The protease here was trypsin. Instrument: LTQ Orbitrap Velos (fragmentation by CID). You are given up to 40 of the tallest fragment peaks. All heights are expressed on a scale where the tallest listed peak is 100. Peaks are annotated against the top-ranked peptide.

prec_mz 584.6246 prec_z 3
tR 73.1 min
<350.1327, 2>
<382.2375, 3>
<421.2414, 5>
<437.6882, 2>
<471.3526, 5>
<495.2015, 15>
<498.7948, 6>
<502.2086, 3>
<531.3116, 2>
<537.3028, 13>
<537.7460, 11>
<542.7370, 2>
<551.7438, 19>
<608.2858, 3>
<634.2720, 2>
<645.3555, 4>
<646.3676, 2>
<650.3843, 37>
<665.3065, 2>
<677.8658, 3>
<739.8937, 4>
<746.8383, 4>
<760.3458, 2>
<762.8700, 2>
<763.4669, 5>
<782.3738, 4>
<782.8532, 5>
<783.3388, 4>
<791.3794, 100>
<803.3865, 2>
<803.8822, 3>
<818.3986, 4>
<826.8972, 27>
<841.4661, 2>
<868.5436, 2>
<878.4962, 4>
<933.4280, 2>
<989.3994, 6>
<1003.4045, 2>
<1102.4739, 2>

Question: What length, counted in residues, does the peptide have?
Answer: The peptide has 15 residues.

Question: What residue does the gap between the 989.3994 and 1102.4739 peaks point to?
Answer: They sit 113.0745 apart, and that matches leucine or isoleucine (L/I) (residue mass 113.0841).

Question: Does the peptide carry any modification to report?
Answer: No, there is none to report.

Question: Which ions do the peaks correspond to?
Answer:
791.38 y13++
650.38 y5
826.90 y14++
551.74 b10++
495.20 b9++
537.30 y4
989.40 b9
763.47 y6
746.84 b13++
782.37 y13-H2O++
878.50 y7
803.88 b14++ M+1
382.24 y6++
608.29 b11++
437.69 b8++
803.39 b14++
1102.47 b10
762.87 y12++
542.74 b10-H2O++
665.31 b12++

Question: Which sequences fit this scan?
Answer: VAGDRMDEDIINYIK (99%)

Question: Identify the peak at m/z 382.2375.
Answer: The signal at m/z 382.2375 corresponds to y6++, namely the last 6 residues (IINYIK), charge 2+.

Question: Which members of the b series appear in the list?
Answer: b8, b9, b10, b11, b12, b13 and b14.